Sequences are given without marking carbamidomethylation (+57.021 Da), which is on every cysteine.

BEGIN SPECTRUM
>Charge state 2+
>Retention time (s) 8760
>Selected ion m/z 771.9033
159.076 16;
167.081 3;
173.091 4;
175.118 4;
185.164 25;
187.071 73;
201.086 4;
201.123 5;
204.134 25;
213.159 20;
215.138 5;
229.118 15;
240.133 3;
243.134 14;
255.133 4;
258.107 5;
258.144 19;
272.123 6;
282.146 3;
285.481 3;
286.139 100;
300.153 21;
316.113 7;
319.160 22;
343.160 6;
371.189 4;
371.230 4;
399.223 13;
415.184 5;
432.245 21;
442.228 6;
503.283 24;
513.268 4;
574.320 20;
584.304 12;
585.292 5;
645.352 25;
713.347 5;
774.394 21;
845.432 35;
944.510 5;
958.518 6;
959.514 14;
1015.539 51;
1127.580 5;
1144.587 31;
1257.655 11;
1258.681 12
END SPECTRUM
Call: GEVIEGLAEAAALDGK
Posterior probability: 99%
Mods: none
Elemental formula: C66H111N17O25
Calculated monoisotopic mass: 1541.7937 Da
Precursor error: -1.1 ppm
Intensity explained: 87%
Cleavages seen: 13 of 15
Observed mass: 1541.792 Da
Fragment ions: 159.076 (a2), 173.091 (int. AE-CO), 185.164 (int. VI-CO), 187.071 (b2), 201.086 (int. AE), 201.123 (int. EV-CO), 204.134 (y2), 213.159 (int. VI), 215.138 (int. IE-CO), 229.118 (int. EV), 243.134 (int. IE), 258.144 (a3), 272.123 (int. AEA), 282.146 (int. IEG-H2O), 286.139 (b3), 300.153 (int. IEG), 319.160 (y3), 343.160 (int. AEAA), 371.189 (int. EGLA), 371.230 (a4), 399.223 (b4), 432.245 (y4), 503.283 (y5), 574.320 (y6), 585.292 (b6), 645.352 (y7), 774.394 (y8), 845.432 (y9), 958.518 (y10), 1015.539 (y11), 1144.587 (y12), 1257.655 (y13)

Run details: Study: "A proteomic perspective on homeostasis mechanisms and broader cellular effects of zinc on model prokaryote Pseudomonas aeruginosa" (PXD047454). The specimen is from Pseudomonas aeruginosa PAO1. The sample: material: cells; medium: M9 minimal medium; time: 16 h (mid-log phase). The proteins underwent trypsin digestion. The mass spectrometer was Q Exactive.